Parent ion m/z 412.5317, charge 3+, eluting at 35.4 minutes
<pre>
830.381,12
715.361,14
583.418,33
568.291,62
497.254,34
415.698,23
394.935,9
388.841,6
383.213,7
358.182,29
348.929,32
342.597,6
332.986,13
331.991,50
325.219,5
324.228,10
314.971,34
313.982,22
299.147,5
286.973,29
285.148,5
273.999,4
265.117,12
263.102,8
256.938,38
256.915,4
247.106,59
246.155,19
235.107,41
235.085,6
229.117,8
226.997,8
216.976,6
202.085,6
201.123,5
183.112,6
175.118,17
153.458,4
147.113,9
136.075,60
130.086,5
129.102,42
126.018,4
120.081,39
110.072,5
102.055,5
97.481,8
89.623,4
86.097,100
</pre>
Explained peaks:
ion	m/z
y1+ +R	175.118
y2+ +A	246.155
y3+ +H	383.213
y4+ +N	497.254
y5+ +A	568.291
y6+ +F	715.361
y6++	358.182
y7+ +D	830.381
y7++	415.698
a1+	102.055
a2+	265.117
int. LD-CO	201.123
int. LD	229.117
int. DF-CO	235.107
int. DF	263.102
imm. L/I	86.097
imm. H	110.072
imm. F	120.081
imm. Y	136.075
Candidate sequences:
1. EYLDFANHAR, 99%
Precursor error: +0.1 ppm
Intensity explained: 51%
Backbone bonds with an ion: 7 of 9
Order taken from the database: E1-L3

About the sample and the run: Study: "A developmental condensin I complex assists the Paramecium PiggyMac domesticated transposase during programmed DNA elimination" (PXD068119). Taxon: Paramecium tetraurelia. Proteolysis: trypsin. Mass spectrometer used: timsTOF Pro 2.